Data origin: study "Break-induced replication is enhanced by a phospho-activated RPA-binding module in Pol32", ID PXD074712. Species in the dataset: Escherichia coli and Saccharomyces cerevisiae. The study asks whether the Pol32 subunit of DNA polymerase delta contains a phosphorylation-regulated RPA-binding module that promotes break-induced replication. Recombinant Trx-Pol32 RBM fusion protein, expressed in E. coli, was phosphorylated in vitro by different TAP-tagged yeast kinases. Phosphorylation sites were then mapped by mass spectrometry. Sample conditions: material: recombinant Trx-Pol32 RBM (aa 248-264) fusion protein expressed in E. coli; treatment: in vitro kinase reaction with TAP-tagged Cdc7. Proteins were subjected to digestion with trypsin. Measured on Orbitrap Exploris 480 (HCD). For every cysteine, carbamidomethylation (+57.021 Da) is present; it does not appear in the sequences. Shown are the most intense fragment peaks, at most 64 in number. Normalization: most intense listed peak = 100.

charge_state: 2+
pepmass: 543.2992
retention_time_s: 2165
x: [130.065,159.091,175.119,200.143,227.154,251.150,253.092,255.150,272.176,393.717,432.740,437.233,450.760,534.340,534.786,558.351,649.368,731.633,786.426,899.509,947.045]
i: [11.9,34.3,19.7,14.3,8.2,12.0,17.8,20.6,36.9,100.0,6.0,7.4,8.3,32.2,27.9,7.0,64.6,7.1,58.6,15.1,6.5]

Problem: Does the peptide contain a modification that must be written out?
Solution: None.

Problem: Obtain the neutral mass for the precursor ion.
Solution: 1084.584 Da, from (m/z − 1.00728) × 2.

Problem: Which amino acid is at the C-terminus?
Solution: R, that is, arginine.

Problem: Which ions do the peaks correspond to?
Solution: 159.091: imm(W) | 175.119: y1 | 251.150: LH internal | 253.092: HD internal | 272.176: a2 | 393.717: y6++ | 437.233: b3 | 534.340: y4 | 534.786: precursor-NH3++ | 649.368: y5 | 786.426: y6 | 899.509: y7

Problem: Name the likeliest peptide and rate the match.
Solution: WLHDFVLR (99%)

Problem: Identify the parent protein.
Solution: UDP-N-acetylmuramate--L-alanyl-gamma-D-glutamyl-meso-2,6-diaminoheptandioate ligase (mpl, P37773, Escherichia coli), residues 94 to 101.

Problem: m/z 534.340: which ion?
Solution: Identity of m/z 534.340: y4 - the last 4 residues (FVLR), charge 1+.

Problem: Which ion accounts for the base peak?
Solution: m/z 393.717 represents y6++, namely the last 6 residues (HDFVLR), charge 2+.

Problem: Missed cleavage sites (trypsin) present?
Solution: There are none.